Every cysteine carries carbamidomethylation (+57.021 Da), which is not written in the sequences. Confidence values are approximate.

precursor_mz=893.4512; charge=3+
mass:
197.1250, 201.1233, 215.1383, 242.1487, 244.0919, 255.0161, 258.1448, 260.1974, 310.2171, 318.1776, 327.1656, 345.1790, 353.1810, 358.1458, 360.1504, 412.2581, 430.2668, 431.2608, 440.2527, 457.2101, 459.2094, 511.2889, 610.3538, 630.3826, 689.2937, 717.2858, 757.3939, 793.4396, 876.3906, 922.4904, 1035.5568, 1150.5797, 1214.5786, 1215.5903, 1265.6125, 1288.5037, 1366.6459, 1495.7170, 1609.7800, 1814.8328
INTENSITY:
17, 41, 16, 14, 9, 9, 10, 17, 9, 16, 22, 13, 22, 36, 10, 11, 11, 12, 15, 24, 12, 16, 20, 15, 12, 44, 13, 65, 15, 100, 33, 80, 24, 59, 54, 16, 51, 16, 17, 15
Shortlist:
* SLSGIAVELQANETDDIEYEQIIK (confident)
Mods: none
Theoretical neutral mass: 2677.3334 Da
Intensity explained: 56%
Backbone bonds with an ion: 12 of 23
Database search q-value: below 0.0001
Organism: Sordaria macrospora
Order not shown by the fragments: S1-L2, S3-G4, I5-E8, L9-A11, E13-T14, E20-I22, I23-K24
Peak identities: y2 260.1974, y5 630.3826, y6 793.4396, y7 922.4904, y8 1035.5568, y9 1150.5797, y10 1265.6125, y12 1495.7170, y13 1609.7800, b2 201.1233, b4 345.1790, b8 757.3939, b4-H2O 327.1656, b5-H2O 440.2527, b6-H2O 511.2889, b7-H2O 610.3538, int LQ 242.1487, int NE 244.0919, int LSG 258.1448

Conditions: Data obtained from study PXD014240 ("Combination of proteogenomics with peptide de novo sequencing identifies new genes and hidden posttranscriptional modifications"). Species sampled: Sordaria macrospora. Experimental condition: strain: R19027 (wild type); genotype: wild type; genome: PRJNA391581; material: mycelium; time: 7 days; medium: BMM liquid medium; method: trypsin digestion, pH 8. Proteolytic enzyme: trypsin.